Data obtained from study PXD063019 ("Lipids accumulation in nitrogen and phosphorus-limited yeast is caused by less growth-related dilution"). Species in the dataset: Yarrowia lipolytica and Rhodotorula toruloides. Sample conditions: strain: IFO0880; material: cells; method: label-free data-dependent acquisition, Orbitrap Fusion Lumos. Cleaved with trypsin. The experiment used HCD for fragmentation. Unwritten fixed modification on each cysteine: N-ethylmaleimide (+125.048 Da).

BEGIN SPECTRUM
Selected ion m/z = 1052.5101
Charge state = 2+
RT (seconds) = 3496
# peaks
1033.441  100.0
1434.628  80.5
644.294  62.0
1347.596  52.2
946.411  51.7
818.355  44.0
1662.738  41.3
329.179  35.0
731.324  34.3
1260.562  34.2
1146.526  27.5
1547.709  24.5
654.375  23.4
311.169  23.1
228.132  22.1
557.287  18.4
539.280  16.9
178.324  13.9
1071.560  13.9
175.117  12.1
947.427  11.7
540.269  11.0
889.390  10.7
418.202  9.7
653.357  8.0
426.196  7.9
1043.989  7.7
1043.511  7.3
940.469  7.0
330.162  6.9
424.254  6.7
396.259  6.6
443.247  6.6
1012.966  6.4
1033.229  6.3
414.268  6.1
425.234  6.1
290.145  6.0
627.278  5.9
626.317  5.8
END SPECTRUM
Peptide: LNTIDLSSNLSGASSPEQDR, 99%
Chemical formula: C85H142N26O36 | Theoretical neutral mass: 2103.0080 Da | Mass error: -1.1 ppm | Matched intensity: 86% | Observed mass: 2103.006 Da
Fragment matches: y1 175.12, b2 228.13, y2 290.15, b3-H2O 311.17, b3 329.18, internal TID 330.16, y3 418.20, b4-H2O 424.25, b4-NH3 425.23, internal TIDL 443.25, b5-H2O 539.28, b5 557.29, y5 644.29, y6 731.32, y7 818.36, y8 889.39, b9-H2O 940.47, y9 946.41, y10 1033.44, precursor-NH3^2 1043.99, b10 1071.56, y11 1146.53, y12 1260.56, y13 1347.60, y14 1434.63, y15 1547.71, y16 1662.74